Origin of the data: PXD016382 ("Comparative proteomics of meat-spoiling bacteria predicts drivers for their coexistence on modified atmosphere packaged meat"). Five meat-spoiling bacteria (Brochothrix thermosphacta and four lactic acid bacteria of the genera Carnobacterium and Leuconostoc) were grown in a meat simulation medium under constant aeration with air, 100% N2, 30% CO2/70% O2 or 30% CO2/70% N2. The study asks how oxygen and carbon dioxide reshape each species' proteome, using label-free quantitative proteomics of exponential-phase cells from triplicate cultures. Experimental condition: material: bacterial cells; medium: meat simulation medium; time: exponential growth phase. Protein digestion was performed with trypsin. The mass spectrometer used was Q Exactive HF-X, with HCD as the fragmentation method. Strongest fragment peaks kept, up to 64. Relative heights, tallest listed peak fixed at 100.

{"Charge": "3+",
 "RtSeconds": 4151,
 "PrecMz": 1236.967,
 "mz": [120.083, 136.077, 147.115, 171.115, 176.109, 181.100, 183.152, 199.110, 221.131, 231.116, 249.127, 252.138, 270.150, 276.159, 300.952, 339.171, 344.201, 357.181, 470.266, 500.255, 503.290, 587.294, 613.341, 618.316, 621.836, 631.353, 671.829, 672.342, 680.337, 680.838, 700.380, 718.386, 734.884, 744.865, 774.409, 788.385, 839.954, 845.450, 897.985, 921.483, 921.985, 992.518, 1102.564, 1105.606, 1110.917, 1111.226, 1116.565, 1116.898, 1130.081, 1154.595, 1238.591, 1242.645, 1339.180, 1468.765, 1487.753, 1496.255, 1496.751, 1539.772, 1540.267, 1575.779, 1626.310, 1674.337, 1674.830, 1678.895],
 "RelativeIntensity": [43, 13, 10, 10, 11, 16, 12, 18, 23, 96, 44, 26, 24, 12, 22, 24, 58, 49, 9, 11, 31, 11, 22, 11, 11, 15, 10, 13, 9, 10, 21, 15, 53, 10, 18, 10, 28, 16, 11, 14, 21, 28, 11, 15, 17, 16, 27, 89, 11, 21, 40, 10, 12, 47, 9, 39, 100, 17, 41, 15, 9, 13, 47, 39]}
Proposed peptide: FTLPTASPAFEETLNTFYPIPEHIFAGVDNIEK
Assignment confidence: 0.99
Monoisotopic mass: 3707.8399 Da; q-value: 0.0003; Measured neutral mass: 3707.879 Da; Order taken from the database: F1-T2, P4-A6, P8-L14, N15-F17, P19-I20, P21-E22, N30-I31
Peak identities: y1 = 147.12, y2 = 276.16, y4 = 503.29, y5 = 618.32, y7 = 774.41, y8 = 845.45, y9 = 992.52, y10 = 1105.61, y11 = 1242.65, y11^2 = 621.84, y13 = 1468.77, y13^2 = 734.88, y15 = 1678.90, y15^2 = 839.95, y16^2 = 921.48, y19^2 = 1102.56, y26^2 = 1496.26, y27^2 = 1539.77, y30^2 = 1674.34, y30^3 = 1116.57, b2 = 249.13, b6 = 631.35, b7 = 718.39, b27^2 = 1496.75, b2-18 = 231.12, b3-18 = 344.20, b6-18 = 613.34, b7-18 = 700.38, b14-18 = 1487.75, a2 = 221.13, int. PT-28 = 171.12, int. PT-18 = 181.10, int. PT = 199.11, int. PTA-18 = 252.14, int. PTA = 270.15, int. NIE-18 = 339.17, int. NIE = 357.18, imm. F = 120.08, imm. Y = 136.08, y16^2 iso1 = 921.99, y30^3 iso1 = 1116.90, y27^2 iso1 = 1540.27, y30^2 iso1 = 1674.83